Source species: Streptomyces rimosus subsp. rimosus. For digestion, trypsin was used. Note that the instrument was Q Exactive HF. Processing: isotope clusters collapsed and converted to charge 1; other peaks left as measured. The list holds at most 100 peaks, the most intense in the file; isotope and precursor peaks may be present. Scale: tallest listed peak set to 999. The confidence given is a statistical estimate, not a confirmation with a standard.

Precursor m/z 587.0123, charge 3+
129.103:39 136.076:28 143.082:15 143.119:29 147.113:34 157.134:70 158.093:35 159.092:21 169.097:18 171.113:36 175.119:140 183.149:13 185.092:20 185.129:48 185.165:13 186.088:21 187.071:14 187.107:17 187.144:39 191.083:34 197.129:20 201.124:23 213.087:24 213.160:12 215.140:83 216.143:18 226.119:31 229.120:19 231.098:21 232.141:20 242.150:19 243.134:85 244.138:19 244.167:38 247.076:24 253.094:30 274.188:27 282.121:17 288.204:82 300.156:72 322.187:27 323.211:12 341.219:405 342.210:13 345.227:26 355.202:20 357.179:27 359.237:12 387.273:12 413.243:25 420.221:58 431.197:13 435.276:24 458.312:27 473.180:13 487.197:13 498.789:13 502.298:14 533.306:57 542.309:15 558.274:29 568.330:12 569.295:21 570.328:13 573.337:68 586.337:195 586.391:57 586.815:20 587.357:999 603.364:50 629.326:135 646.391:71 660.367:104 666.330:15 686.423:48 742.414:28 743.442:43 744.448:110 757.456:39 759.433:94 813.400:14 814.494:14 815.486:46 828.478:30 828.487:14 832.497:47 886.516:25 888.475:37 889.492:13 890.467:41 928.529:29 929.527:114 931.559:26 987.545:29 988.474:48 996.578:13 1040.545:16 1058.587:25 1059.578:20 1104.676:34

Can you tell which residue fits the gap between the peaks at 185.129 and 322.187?
The gap is 137.058, which matches histidine (H), residue mass 137.059.

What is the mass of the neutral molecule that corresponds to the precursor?
1758.015 Da, the result of (m/z minus 1.00728) times 3.

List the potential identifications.
  LAHLPAPQVSVLIGTSR	confident

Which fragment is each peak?
ion	m/z
a2	157.134
y1-NH3	158.093
y1	175.119
b2	185.129
b3	322.187
y4	420.221
b4	435.276
b10-H2O++	498.789
y5	533.306
y11-NH3++	570.328
b6	603.364
y6	646.391
b8	828.478
y8	832.497
y9	931.559